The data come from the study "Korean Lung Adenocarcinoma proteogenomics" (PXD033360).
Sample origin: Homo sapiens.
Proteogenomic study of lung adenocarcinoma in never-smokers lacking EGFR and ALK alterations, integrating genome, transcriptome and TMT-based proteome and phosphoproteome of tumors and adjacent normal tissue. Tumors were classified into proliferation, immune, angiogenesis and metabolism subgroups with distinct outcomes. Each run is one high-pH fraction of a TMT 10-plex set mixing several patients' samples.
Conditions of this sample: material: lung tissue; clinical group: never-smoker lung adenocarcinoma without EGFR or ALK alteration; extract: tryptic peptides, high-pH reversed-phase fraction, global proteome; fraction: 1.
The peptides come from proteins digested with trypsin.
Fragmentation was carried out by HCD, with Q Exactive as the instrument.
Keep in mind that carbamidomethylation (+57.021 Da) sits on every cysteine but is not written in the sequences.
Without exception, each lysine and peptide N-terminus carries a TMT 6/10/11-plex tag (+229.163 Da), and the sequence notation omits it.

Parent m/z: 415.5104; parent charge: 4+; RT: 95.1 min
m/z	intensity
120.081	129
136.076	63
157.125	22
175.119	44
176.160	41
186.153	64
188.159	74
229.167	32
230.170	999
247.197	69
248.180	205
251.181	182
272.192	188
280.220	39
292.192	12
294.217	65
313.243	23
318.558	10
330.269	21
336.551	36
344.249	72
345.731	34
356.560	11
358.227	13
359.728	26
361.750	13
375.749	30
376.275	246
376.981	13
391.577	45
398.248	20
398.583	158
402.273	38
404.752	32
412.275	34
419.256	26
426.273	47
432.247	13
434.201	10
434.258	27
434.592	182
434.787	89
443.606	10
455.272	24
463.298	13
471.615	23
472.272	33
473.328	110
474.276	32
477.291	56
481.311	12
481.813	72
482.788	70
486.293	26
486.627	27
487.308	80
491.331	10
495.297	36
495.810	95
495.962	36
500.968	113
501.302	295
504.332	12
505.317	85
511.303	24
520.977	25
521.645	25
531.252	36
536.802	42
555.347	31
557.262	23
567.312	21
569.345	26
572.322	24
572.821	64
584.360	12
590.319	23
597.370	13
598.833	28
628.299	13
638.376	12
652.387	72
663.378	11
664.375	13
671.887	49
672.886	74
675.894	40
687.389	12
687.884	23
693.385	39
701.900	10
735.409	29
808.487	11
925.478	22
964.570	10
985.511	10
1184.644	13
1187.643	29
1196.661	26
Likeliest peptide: KYTRFEK, probability 99%
Modified residues: only the fixed ones | Elemental formula: C69[13C]12H130N15[15N]3O18 | Theoretical neutral mass: 1658.0124 Da | Precursor mass error: +0.0 ppm | Bond coverage: 6 of 6 | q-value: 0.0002 | Order not shown by the fragments: none
Fragment ions: [(120.08, "immonium F"), (136.08, "immonium Y"), (230.17, "whole tag"), (294.22, "b1++"), (336.55, "b4+++"), (375.75, "b2++"), (376.28, "y1"), (426.27, "b3++"), (455.27, "y5++"), (487.31, "y2-H2O"), (495.81, "b4-NH3++"), (505.32, "y2"), (536.80, "y6++"), (569.35, "b5-NH3++"), (652.39, "y3"), (808.49, "y4")]